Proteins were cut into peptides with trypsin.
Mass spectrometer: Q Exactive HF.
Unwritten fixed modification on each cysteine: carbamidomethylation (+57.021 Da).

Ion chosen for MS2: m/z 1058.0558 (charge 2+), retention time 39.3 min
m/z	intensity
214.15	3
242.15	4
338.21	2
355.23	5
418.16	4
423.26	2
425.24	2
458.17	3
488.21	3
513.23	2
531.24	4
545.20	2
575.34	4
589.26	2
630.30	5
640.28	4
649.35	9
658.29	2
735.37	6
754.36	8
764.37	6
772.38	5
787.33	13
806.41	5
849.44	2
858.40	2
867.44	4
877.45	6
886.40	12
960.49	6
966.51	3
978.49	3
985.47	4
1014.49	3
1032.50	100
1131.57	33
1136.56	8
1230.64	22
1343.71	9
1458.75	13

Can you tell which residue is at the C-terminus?
The residue is lysine (K).

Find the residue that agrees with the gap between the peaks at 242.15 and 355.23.
The gap comes to 113.08. The residue that fits is leucine or isoleucine (L/I), residue mass 113.08.

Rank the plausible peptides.
QLISSQDIVVPEACSIEVK (secure)

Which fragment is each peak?
- 214.15: a2
- 242.15: b2
- 338.21: b3-NH3
- 355.23: b3
- 418.16: int(SSQD)
- 425.24: b4-NH3
- 458.17: int(PEAC)
- 545.20: int(PEACS)
- 575.34: y5
- 658.29: int(PEACSI)
- 735.37: y6
- 754.36: b7-H2O
- 772.38: b7
- 806.41: y7
- 966.51: b9-H2O
- 1014.49: y9-H2O
- 1032.50: y9
- 1131.57: y10
- 1230.64: y11
- 1343.71: y12
- 1458.75: y13

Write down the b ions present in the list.
b2, b3 and b7.

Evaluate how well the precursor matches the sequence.
From the calculated m/z, 1058.0537, an error of +1.9 ppm follows.

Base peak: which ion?
The peak at m/z 1032.50 is assigned to y9, which represents the last 9 residues (PEACSIEVK), charge 1+.